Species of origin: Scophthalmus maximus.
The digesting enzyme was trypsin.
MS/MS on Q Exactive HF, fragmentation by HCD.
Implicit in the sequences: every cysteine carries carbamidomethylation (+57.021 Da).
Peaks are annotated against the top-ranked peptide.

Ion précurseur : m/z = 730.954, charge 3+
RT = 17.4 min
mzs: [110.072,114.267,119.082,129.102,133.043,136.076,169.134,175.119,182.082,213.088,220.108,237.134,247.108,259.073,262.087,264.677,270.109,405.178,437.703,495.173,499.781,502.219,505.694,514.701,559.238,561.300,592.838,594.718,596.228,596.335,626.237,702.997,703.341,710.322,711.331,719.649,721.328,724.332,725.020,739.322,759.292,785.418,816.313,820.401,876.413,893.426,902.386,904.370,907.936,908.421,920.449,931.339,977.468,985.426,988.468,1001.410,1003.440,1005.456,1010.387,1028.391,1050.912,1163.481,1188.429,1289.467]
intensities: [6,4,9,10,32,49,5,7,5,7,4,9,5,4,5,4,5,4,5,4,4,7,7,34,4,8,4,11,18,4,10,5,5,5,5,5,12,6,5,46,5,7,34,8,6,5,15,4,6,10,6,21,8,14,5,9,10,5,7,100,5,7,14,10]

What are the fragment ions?
y8 (1028.391) | imm(Y) (136.076) | b6 (739.322) | y6 (816.313) | y8++ (514.701) | imm(C(cam)) (133.043) | y7 (931.339) | y4 (596.228) | b7 (902.386) | y9 (1188.429) | b8-H2O (985.426) | y9++ (594.718) | b8 (1003.440) | b5 (626.237) | y10 (1289.467) | b2 (237.134) | y1 (175.119) | y8-H2O (1010.387) | y8-H2O++ (505.694) | b8++ (502.219) | int PD (213.088) | imm(H) (110.072) | int TC (262.087) | int PDG (270.109) | y5 (759.292) | y3 (495.173)

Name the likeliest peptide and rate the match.
VHCDNLYTCPDGYTCCR 0.99

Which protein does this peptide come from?
Putative serine/threonine-protein phosphatase 6 regulatory ankyrin repeat subunit A-like (SMAX5B_009638, A0A2U9D4D7), residues 339 to 355; the same sequence is also encoded elsewhere (other genes: 2).

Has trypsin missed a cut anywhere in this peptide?
No, none.

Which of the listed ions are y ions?
y1, y3, y4, y5, y6, y7, y8, y9 and y10.

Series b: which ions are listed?
b2, b5, b6, b7 and b8.